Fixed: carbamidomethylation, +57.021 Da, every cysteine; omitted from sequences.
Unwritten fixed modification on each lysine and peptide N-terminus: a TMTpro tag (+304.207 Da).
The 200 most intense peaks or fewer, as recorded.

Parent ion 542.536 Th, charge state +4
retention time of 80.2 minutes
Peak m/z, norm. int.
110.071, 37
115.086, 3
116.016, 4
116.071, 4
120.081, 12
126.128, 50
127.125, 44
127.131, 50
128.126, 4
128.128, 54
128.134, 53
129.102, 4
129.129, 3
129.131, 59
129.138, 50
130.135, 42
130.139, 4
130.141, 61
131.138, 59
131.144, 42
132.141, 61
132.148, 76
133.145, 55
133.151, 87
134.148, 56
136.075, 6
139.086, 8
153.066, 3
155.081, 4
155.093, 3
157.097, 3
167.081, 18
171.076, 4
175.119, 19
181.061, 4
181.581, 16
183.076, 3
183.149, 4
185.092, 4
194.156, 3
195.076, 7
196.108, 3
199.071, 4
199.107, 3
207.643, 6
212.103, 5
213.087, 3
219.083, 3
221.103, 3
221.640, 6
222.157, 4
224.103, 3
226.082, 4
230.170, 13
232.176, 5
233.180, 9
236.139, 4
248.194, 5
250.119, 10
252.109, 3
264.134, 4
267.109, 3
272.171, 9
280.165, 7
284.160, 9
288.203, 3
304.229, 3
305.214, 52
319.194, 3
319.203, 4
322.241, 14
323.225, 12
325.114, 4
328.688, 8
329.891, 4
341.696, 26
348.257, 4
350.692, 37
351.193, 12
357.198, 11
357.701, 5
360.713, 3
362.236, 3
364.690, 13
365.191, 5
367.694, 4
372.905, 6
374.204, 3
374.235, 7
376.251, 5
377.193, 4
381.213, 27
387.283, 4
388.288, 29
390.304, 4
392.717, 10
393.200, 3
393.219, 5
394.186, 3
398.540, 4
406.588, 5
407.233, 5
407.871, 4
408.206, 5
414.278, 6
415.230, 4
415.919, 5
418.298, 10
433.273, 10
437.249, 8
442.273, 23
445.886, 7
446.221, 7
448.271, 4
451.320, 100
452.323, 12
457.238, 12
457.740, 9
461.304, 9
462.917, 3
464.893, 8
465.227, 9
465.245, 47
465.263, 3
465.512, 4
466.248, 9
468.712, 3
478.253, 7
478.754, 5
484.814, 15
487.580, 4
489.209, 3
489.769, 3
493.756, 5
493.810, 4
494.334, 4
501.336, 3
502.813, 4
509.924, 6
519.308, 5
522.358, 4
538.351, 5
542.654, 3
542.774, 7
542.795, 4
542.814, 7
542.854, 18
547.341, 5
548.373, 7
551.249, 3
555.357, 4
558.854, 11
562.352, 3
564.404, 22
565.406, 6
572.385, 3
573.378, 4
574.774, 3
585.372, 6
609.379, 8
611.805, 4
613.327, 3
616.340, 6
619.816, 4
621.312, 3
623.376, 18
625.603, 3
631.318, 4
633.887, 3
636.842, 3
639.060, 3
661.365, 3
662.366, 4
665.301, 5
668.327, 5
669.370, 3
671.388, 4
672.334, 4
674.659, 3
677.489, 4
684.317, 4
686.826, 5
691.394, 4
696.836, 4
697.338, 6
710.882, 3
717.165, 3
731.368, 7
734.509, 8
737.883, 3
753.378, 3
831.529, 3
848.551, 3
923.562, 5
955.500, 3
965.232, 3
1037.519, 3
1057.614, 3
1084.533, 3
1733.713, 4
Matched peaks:
ion	m/z
y1 +K	451.320
y2 +I	564.404
y3 +L	677.489
y4 +G	734.509
y5 +N	848.551
y9++	671.388
b1 +C	465.245
y5-NH3	831.529
b3-H3PO4	631.318
b6-H3PO4	955.500
b7-H3PO4	1084.533
b9-H3PO4++	668.327
b10-H3PO4++	696.836
b11-H3PO4++	753.378
a1	437.249
imm H	110.071
intact tag	305.214
tag reporter	126.128
tag reporter	127.125
tag reporter	127.131
tag reporter	128.126
tag reporter	128.128
tag reporter	128.134
tag reporter	129.129
tag reporter	129.131
tag reporter	129.138
tag reporter	130.135
tag reporter	130.139
tag reporter	130.141
tag reporter	131.138
tag reporter	131.144
tag reporter	132.141
tag reporter	132.148
tag reporter	133.145
tag reporter	133.151
tag reporter	134.148
y1 13C	452.323
b1 13C	466.248
y2 13C	565.406
b10-H3PO4++ 13C	697.338
First choice: CPS(ph)PINEHNGLIK
Confidence: 0.99
PTMs: phosphorylation on S3
Molecular formula: C79[13C]14H154N21[15N]4O29PS
Calculated monoisotopic mass: 2166.1154 Da
Intensity explained: 56%
Cleavages seen: 7 of 12
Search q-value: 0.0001
From protein: Fibronectin type-III domain-containing protein 3A (FNDC3A, Q9Y2H6)
Taxon: Homo sapiens
Stretches of unproven order: P2-P4, I5-H8

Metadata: Material from Homo sapiens was analysed. The sample: material: cortical organoids. Proteolysis: trypsin. Peptides were fragmented with HCD and the spectra were recorded on Orbitrap Fusion Lumos.